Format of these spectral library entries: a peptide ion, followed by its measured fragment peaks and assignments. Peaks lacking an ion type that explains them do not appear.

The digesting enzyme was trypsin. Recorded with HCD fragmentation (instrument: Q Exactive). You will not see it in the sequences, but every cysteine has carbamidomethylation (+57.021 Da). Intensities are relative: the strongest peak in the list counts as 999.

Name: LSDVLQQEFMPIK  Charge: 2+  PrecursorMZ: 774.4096
357.25 (999) y3
316.15 (897) b3
1133.60 (620) y9
147.11 (565) y1
120.08 (524) immonium F
1020.52 (521) y8
387.23 (506) a4
415.22 (441) b4
892.46 (375) y7
302.14 (363) internal SDV
298.14 (361) b3-H2O
201.12 (320) b2
1003.50 (303) y8-NH3
101.07 (297) immonium Q
129.10 (292) y1-H2O
488.29 (288) y4
765.41 (256) precursor-H2O++
130.09 (249) y1-NH3
173.13 (221) a2
764.40 (207) y6
242.15 (194) internal LQ
214.16 (184) internal LQ-CO
211.14 (183) internal PI
183.15 (172) internal PI-CO
875.43 (167) y7-NH3
Certainty: 99%

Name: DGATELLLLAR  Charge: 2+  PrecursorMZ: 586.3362
698.49 (999) y6
173.06 (752) b2
827.54 (731) y7
928.59 (658) y8
472.32 (617) y4
244.09 (529) b3
359.24 (443) y3
175.12 (376) y1
327.13 (273) b4-H2O
Certainty: 99%

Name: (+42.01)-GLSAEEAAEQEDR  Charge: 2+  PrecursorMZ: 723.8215
282.15 (999) b3-H2O
818.36 (901) y7
1076.45 (859) y9
747.33 (800) y6
947.41 (791) y8
353.18 (779) b4-H2O
213.12 (480) b2
676.29 (454) y5
175.12 (411) y1
1147.49 (392) y10
500.23 (333) b5
547.25 (330) y4
300.16 (319) b3
371.19 (304) b4
629.28 (207) b6
290.15 (183) y2
288.12 (174) internal SAE
1234.53 (172) y11
201.09 (160) internal AE
419.19 (160) y3
330.13 (154) internal AEE
259.09 (134) internal EE
929.40 (133) y8-H2O
700.31 (128) b7
159.08 (122) internal SA
658.28 (103) y5-H2O
272.16 (92) a3
417.16 (90) internal SAEE
131.08 (80) internal SA-CO
930.38 (73) y8-NH3
185.13 (47) a2
312.12 (39) internal AEE-H2O
Certainty: 99%